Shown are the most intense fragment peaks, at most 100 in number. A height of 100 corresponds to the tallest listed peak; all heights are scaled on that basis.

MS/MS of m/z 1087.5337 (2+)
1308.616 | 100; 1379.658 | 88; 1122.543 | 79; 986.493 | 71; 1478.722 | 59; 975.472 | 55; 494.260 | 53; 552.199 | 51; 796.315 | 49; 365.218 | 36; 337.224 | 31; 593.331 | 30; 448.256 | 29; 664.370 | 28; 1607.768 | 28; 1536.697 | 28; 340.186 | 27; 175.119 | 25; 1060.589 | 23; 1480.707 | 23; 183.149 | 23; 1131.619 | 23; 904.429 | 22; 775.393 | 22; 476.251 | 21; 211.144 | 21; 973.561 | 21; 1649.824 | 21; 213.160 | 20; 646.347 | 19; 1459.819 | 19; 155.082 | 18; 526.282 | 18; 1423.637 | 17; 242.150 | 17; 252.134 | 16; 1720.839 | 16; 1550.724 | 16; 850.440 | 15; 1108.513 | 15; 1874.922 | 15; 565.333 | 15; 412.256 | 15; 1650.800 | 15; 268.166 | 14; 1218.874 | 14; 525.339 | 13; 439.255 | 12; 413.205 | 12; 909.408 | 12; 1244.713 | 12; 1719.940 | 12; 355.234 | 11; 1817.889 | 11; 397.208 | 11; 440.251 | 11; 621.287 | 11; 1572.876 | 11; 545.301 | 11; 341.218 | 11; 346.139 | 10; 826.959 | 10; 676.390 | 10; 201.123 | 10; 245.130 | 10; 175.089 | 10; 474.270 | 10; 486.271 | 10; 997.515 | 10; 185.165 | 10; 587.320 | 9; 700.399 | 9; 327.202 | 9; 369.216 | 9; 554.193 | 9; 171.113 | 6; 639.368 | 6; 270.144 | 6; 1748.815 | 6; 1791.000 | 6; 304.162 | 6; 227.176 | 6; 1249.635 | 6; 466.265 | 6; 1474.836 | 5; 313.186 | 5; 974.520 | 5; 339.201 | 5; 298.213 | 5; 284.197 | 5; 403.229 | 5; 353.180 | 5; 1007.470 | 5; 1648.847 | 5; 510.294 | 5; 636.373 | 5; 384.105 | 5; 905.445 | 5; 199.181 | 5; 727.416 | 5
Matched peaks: 175.12 y1, 304.16 y2, 403.23 y3, 474.27 y4, 545.30 y5, 646.35 y6, 775.39 y7, 904.43 y8, 975.47 y9, 1122.54 y10, 1308.62 y11, 1379.66 y12, 1478.72 y13, 1607.77 y14, 1720.84 y15, 1817.89 y16, 1874.92 y17, 986.49 y18²⁺, 175.09 a2, 242.15 int(AAV), 252.13 int(PGP), 268.17 int(GPL), 340.19 int(PLE), 365.22 int(PGPL), 397.21 int(GPLE), 439.26 int(PLEV), 494.26 int(PGPLE), 510.29 int(PLEVA), 593.33 int(PGPLEV)
Call: MAPGPLEVAWFAEETAAVER [99%]
Modified residues: none
Chemical formula: C98H148N24O30S
Monoisotopic mass: 2173.0514 Da
Explained intensity: 48%
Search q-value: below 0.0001
Neutral mass: 2173.053 Da
Order not fixed by the main ion series: M1-A2

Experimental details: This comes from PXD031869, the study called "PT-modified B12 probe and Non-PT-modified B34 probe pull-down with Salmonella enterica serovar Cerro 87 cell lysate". The sample derives from Salmonella enterica subsp. enterica serovar Cerro. Pull-down of proteins from Salmonella enterica serovar Cerro 87 lysate using biotinylated DNA probes with or without phosphorothioate (PT) modification. The design compares proteins bound to the PT-modified probe (B12) with those bound to the non-PT probe (B34), which has the same sequence. Sample conditions: strain: Cerro 87; material: cell lysate pull-down; medium: LB; treatment: PT-modified DNA probe B12 pull-down. The peptides come from proteins digested with trypsin. Spectra from Q Exactive.